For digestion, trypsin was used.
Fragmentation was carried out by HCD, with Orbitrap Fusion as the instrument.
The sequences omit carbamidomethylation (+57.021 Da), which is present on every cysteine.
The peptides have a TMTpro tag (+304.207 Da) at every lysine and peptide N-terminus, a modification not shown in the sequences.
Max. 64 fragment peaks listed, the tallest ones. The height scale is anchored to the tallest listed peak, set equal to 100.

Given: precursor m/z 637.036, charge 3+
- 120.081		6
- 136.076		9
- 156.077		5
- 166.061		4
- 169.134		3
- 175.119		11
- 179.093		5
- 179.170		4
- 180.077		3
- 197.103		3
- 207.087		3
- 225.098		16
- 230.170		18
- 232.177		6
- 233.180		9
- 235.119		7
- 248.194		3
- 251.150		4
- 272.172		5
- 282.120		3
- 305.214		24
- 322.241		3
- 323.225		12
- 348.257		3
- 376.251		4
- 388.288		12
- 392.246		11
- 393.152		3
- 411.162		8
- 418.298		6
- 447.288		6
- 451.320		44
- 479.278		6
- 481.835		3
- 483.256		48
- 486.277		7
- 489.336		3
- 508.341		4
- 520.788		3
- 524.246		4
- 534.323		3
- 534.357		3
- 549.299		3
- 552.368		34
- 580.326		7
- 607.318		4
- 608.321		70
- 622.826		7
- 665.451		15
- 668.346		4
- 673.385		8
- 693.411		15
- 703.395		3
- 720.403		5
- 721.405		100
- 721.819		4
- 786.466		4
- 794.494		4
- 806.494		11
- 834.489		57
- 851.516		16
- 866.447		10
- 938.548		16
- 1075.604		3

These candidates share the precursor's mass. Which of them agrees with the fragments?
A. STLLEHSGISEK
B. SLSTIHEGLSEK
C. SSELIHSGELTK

C (SSELIHSGELTK). How many b and y ions match? 2 for A, 4 for B and 14 for C.

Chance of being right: 99%
Fragment annotation:
721.405  b4
608.321  b3
834.489  b5
451.320  y1
552.368  y2
305.214  cleaved tag
225.098  int HS
938.548  y6
851.516  y5
665.451  y3
693.411  a4
392.246  b1
806.494  a5
411.162  int HSGE
622.826  b9++
486.277  b6++
580.326  a3
479.278  b2
794.494  y4
251.150  int IH
207.087  int HS-H2O
520.788  b7-H2O++
1075.604  y7
282.120  int HSG
534.357  y2-H2O
197.103  int HS-CO
549.299  b8-H2O++
703.395  b4-H2O